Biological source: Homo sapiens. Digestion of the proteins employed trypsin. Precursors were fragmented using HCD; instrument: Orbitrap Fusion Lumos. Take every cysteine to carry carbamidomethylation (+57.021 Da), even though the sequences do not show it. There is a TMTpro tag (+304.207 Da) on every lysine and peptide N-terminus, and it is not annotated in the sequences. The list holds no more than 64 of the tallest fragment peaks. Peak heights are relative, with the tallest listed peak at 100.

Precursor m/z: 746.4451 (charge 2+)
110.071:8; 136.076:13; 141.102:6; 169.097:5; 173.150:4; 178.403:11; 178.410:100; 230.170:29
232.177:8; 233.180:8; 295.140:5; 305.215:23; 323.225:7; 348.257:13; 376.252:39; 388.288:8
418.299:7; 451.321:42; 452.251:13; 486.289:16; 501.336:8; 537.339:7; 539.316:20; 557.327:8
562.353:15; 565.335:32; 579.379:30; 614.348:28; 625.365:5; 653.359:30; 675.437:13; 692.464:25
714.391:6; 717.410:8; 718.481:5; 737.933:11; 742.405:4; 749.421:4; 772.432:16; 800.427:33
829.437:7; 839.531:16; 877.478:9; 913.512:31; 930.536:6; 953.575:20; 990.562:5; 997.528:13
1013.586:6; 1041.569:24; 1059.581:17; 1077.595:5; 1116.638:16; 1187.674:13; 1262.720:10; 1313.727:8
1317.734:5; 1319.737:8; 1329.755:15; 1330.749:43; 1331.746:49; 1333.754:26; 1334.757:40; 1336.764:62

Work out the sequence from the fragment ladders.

The precursor, m/z 746.4451 with charge state 2+, has neutral mass 1490.876 Da.

y series, C-terminal residue first, counted from water plus a proton (19.018):
y1 451.321: +432.303 = K(+304.21)
y2 579.379: +128.058 = Q
y3 692.464: +113.085 = L/I
y4 839.531: +147.067 = F
y5 953.575: +114.044 = N
y6 1116.638: +163.063 = Y
Spacing between the final y ion and MH+: 375.24 = A with the terminal +304.21

b ladder from the N-terminus, baseline proton = 1.007:
b1 376.252: +375.245 = A with the terminal +304.21
b2 539.316: +163.064 = Y
b3 653.359: +114.043 = N
b4 800.427: +147.068 = F
b5 913.512: +113.085 = L/I
b6 1041.569: +128.057 = Q
Whole peptide (MH+, less water) minus the last b ion: 432.30 = K(+304.21)

The matched peptide is AYNFLQK, calculated mass 1490.874 Da. Note that the steps do not separate L from I.

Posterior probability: 0.99
Fragment annotation:
mz,ion
136.076,Imm-Y
305.215,whole tag
348.257,a1
376.252,b1
451.321,y1
539.316,b2
562.353,y2-NH3
579.379,y2
625.365,a3
653.359,b3
675.437,y3-NH3
692.464,y3
737.933,p-NH3^2
772.432,a4
800.427,b4
839.531,y4
913.512,b5
953.575,y5
1041.569,b6
1116.638,y6